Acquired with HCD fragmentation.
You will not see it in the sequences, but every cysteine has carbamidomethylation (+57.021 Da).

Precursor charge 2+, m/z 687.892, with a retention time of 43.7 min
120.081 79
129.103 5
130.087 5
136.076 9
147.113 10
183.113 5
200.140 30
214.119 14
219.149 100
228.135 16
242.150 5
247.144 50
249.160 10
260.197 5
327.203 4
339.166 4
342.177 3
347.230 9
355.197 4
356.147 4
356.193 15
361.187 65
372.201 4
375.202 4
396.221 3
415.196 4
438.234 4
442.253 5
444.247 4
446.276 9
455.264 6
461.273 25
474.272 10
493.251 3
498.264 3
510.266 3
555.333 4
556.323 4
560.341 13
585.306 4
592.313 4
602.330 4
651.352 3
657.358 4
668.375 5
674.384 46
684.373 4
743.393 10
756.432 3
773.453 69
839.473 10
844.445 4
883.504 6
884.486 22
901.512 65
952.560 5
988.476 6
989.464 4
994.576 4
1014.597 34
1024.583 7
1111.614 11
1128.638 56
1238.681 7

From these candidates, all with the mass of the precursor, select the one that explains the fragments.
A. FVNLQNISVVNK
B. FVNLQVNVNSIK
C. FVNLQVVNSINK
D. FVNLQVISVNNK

Answer: B

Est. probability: 0.99
Peak identities: 219.149 -> a2; 120.081 -> Imm-F; 773.453 -> y7; 361.187 -> b3; 901.512 -> y8; 1128.638 -> y10; 247.144 -> b2; 674.384 -> y6; 1014.597 -> y9; 200.140 -> int. NL-CO; 461.273 -> y4; 884.486 -> y8-NH3; 228.135 -> int. NL; 356.193 -> int. NLQ; 214.119 -> int. VN; 560.341 -> y5; 1111.614 -> y10-NH3; 474.272 -> b4; 147.113 -> y1; 347.230 -> y3; 446.276 -> a4; 883.504 -> y8-H2O; 455.264 -> int. VNLQ; 242.150 -> int. LQ; 129.103 -> y1-H2O; 130.087 -> y1-NH3; 260.197 -> y2; 442.253 -> y8-H2O++; 444.247 -> y4-NH3; 585.306 -> b5-NH3; 657.358 -> y6-NH3; 327.203 -> int. VNL; 602.330 -> b5; 415.196 -> int. NVNS; 684.373 -> b6-NH3; 756.432 -> y7-NH3; 342.177 -> int. QVN